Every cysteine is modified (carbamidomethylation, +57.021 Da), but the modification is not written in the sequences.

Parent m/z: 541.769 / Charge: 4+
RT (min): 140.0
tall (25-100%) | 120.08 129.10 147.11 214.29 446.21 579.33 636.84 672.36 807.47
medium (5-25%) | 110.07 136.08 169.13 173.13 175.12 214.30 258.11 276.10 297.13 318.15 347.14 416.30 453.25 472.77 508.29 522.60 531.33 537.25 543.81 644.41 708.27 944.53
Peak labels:
672.36 y12++
807.47 y6
579.33 y10++
636.84 y11++
446.21 b5
472.77 y7++
276.10 b3
347.14 b4
416.30 y3
258.11 int. ADA
110.07 immonium H
708.27 b7
508.29 y8++
136.08 immonium Y
644.41 y5
944.53 y7
175.12 y1
543.81 y9++
531.33 y4
318.15 int. M[Oxidation]AV
Suggested sequence: GAM[Oxidation]AVM[Oxidation]DIADAAAHYLDKIR
Posterior probability: 0.99
Calculated monoisotopic mass: 2163.0453 Da | Explained intensity: 64% | Measured neutral mass: 2163.047 Da

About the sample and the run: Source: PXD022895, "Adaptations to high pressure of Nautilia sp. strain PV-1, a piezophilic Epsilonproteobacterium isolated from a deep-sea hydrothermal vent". Organism of origin: Nautilia sp. PV-1. Experimental condition: strain: PV-1; material: cells; genome: NZ_CP026530. Peptides were produced with trypsin as the protease. MS/MS acquired on Q Exactive HF.